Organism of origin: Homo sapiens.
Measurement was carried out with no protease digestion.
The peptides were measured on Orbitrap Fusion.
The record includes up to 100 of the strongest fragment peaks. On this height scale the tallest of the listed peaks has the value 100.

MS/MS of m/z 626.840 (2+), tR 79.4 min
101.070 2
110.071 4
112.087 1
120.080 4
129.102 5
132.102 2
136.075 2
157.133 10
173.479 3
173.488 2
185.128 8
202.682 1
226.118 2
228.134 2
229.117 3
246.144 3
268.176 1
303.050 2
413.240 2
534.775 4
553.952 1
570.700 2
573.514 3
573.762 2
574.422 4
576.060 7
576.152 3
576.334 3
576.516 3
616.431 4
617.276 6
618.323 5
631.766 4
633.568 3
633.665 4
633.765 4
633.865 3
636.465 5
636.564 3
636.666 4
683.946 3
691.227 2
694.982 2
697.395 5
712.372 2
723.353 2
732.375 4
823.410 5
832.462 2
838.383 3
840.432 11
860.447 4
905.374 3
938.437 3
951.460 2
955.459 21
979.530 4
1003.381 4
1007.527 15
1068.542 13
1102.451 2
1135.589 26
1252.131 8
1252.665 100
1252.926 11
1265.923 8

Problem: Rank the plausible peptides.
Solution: {"ALIDQRYFQV": 0.99}

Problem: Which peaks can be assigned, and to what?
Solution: 101.07 = imm. Q, 112.09 = imm. R-NH3, 120.08 = imm. F, 136.08 = imm. Y, 157.13 = a2, 185.13 = b2, 228.13 = y2-H2O, 229.12 = y2-NH3, 246.14 = y2, 413.24 = b4, 534.78 = y8++, 618.32 = precursor-NH3++, 697.40 = b6, 712.37 = y5, 823.41 = y6-NH3, 840.43 = y6, 938.44 = y7-NH3, 955.46 = y7, 979.53 = a8, 1007.53 = b8, 1068.54 = y8, 1135.59 = b9, 1252.67 = precursor

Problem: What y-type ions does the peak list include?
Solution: y2, y5, y6, y7 and y8.

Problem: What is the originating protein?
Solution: Centrosomal protein of 70 kDa (CEP70, Q8NHQ1), residues 342 to 351.